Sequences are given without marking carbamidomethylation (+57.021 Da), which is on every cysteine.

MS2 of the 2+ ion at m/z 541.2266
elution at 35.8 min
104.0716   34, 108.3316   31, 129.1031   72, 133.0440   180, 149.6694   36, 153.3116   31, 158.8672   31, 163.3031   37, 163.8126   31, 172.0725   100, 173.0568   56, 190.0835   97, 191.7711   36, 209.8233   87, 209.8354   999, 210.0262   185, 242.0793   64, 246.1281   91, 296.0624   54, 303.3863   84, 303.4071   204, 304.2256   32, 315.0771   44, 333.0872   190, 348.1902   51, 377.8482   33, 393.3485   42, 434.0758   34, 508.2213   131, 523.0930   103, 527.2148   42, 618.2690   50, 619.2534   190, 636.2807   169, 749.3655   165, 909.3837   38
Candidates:
- DGCIQCNSK (99%)
PTMs: only the fixed ones
Molecular formula: C40H68N14O17S2
Theoretical neutral mass: 1080.4328 Da
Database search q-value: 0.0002
Neutral mass: 1080.439 Da
Specificity: one end was not made by the enzyme
Order not shown by the fragments: D1-G2, N7-K9
Fragment assignments:
129.1031 y1-H2O
133.0440 imm. C(cam)
173.0568 b2
315.0771 b3-H2O
333.0872 b3
348.1902 y3
508.2213 y4
618.2690 y5-H2O
619.2534 y5-NH3
636.2807 y5
749.3655 y6

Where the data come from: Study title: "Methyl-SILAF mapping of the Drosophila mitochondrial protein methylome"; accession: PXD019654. The sample originates from Drosophila melanogaster. The peptides come from proteins digested with trypsin. The fragmentation method was HCD.